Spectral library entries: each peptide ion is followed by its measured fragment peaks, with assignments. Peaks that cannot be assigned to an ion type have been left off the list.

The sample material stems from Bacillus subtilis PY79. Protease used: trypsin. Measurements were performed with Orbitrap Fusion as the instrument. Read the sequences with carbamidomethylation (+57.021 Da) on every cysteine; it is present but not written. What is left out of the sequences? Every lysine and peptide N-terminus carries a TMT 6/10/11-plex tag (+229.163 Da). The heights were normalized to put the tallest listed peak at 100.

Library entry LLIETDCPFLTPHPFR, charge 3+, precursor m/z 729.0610
BEGIN PEAKS
110.0717/20 = imm H
120.0812/10 = imm F
133.0435/24 = imm C(cam)
175.1196/16 = y1
207.1249/9 = internal PH-CO
217.1344/37 = internal PF-CO
230.1711/52 = intact tag
235.1199/23 = internal PH
245.1294/22 = internal PF
315.2608/14 = a1
343.2557/40 = b1
402.2155/28 = y3-NH3
419.2421/50 = y3
428.3455/8 = a2
456.3405/77 = b2
539.2758/6 = y4-NH3
541.4297/7 = a3
556.3024/17 = y4
569.4251/75 = b3
636.3283/8 = y10++
653.3547/85 = y5
670.4728/7 = a4
698.4680/78 = b4
754.4029/40 = y6
781.5060/13 = b5-H2O
799.5165/24 = b5
867.4871/41 = y7
896.5316/10 = b6-H2O
914.5427/100 = b6
1014.5552/29 = y8
1046.5789/30 = a7
1074.5731/48 = b7
1094.5919/7 = y9-NH3
1111.6077/50 = y9
END PEAKS
Posterior probability: 99%

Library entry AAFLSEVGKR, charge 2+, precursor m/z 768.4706
BEGIN PEAKS
175.1195/6 = y1
230.1710/26 = intact tag
273.2135/6 = a1
301.2084/10 = b1
344.2509/4 = a2
372.2458/10 = b2
491.3203/3 = a3
519.3148/9 = b3
632.3987/6 = b4
671.4424/2 = y4-NH3
688.4694/5 = y4
719.4311/3 = b5
759.9598/14 = precursor-NH3++
848.4739/6 = b6
887.5175/3 = y6-NH3
904.5441/6 = y6
947.5436/3 = b7
1017.6295/5 = y7
1164.6964/8 = y8
1218.7102/3 = y9-NH3
1235.7363/11 = y9
1535.9363/100 = precursor
END PEAKS
Posterior probability: 99%

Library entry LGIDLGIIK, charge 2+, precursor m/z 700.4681
BEGIN PEAKS
230.1709/60 = intact tag
286.1407/3 = internal GID
315.2604/14 = a1
343.2554/15 = b1
376.2770/39 = y1
400.2771/18 = b2
485.3667/9 = a3
489.3616/21 = y2
513.3616/9 = b3
602.4459/6 = y3
628.3890/54 = b4
659.4676/19 = y4
741.4733/11 = b5
772.5520/26 = y5
798.4948/34 = b6
883.5840/12 = a7
887.5784/13 = y6
911.5778/24 = b7
1024.6625/10 = b8
1057.6847/16 = y8
1399.9309/100 = precursor
END PEAKS
Posterior probability: 99%

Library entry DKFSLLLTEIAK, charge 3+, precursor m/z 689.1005
BEGIN PEAKS
120.0812/14 = imm F
230.1710/40 = intact tag
345.1985/6 = b1
376.2771/36 = y1
447.3145/42 = y2
560.3989/23 = y3
790.4896/33 = y5
821.5383/8 = a3
849.5256/12 = b3
903.5735/18 = y6
908.5629/16 = a4
918.5524/10 = b4-H2O
936.5577/66 = b4
1016.6568/7 = y7
1021.6450/61 = a5
1031.6323/11 = b5-H2O
1049.6425/92 = b5
1134.7280/26 = a6
1162.7252/100 = b6
1275.8098/35 = b7
1358.8491/24 = b8-H2O
1487.8785/15 = b9-H2O
1505.9008/18 = b9
1721.1033/6 = y11
END PEAKS
Posterior probability: 99%